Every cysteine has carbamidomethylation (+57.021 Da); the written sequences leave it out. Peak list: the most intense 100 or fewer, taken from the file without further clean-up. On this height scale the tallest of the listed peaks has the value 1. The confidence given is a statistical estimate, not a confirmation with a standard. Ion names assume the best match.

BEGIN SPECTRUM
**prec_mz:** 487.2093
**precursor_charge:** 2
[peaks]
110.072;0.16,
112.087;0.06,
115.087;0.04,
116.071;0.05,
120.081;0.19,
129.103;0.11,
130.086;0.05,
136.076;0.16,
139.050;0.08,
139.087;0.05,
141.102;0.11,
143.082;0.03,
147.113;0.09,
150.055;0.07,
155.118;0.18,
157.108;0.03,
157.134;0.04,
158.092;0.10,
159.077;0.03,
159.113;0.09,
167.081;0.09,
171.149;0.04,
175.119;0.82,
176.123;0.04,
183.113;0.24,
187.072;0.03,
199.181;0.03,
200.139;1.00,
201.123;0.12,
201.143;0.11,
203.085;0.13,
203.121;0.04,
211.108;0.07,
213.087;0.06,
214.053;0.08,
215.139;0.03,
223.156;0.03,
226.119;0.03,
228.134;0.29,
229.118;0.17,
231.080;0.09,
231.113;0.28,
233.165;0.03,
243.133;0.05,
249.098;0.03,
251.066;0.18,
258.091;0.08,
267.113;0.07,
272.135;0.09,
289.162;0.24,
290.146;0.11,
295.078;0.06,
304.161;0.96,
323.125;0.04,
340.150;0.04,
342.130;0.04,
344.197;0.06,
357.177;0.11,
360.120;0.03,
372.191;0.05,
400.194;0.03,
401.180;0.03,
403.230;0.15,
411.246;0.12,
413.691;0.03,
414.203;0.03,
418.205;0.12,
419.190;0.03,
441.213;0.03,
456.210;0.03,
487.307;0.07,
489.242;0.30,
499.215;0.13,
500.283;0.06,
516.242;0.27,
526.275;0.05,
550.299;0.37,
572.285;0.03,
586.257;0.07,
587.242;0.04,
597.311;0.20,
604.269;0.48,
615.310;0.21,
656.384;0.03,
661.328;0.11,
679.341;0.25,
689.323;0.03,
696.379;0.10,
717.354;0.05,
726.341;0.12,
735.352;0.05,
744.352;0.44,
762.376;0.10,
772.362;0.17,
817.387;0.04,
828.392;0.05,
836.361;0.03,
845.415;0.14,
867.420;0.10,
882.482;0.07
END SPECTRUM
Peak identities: imm(R-NH3) 112.09; imm(F) 120.08; y1-H2O 157.11; y1-NH3 158.09; y1 175.12; y1+i 176.12; b2-CH4SO 231.08; y2-H2O 272.14; y2 290.15; b2 295.08; b3-CH4SO 360.12; y3 403.23; y6²⁺ 413.69; y4 550.30; y5-H2O 661.33; y5 679.34; y6-CH4SO 762.38
Call: M[+15.9949]M[+15.9949]EFLDR 99%
Theoretical neutral mass: 972.4045 Da; Bond coverage: 6 of 6; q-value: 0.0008; Neutral mass: 972.404 Da; Order taken from the database: none

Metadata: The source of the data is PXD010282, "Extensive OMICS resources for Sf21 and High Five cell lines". Species listed for the study: Spodoptera frugiperda and Trichoplusia ni. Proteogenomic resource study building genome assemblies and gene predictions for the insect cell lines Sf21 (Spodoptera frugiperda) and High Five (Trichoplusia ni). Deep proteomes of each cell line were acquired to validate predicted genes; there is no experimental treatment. Experimental condition: strain: Sf21; material: cells; extract: tryptic peptides, high pH reversed-phase prefractionated; method: MaxQuant Andromeda peak list, HCD FTMS. enzyme=trypsin. Where isotope peaks gave a fragment's charge, it was converted to its singly charged m/z.